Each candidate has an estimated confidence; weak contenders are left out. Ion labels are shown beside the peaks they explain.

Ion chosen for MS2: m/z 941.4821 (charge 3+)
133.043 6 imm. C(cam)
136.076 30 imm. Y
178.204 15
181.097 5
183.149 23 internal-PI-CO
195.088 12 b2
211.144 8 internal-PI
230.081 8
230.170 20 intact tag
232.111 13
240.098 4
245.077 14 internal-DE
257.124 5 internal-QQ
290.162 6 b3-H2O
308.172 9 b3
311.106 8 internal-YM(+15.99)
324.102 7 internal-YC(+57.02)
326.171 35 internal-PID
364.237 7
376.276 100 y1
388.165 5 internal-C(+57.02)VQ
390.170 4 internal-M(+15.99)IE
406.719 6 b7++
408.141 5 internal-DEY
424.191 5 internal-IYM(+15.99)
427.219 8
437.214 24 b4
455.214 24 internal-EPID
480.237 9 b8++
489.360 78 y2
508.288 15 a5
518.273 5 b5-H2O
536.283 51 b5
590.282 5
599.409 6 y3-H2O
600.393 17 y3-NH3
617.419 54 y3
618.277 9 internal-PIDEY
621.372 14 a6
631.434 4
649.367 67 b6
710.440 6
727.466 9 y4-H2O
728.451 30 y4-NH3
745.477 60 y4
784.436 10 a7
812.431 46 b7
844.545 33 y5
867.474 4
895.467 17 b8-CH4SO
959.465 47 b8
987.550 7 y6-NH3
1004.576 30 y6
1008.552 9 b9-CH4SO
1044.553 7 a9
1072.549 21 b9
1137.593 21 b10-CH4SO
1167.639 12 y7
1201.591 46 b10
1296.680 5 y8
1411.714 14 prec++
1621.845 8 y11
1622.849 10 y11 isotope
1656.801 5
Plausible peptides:
#1 HGLEVIYM(+15.99)IEPIDEYC(+57.02)VQQLK(+229.16) - 99%
Mods: oxidation on M8, carbamidomethylation on C16 and a TMT 6/10/11-plex tag on K21
Protein: Heat shock protein HSP 90-alpha (Hsp90aa1, P07901)

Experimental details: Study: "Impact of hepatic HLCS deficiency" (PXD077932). Taxon: Mus musculus. Conditions of this sample: run type: fraction series; material: liver; genotype: Hlcs floxed; time: 24 h fasted; tmt mix: eGFP-injected control and iCre-injected Hlcs liver knockout; fraction: 15. The protease here was trypsin. The peptide ions were fragmented by HCD; the mass spectrometer was Orbitrap Fusion Lumos.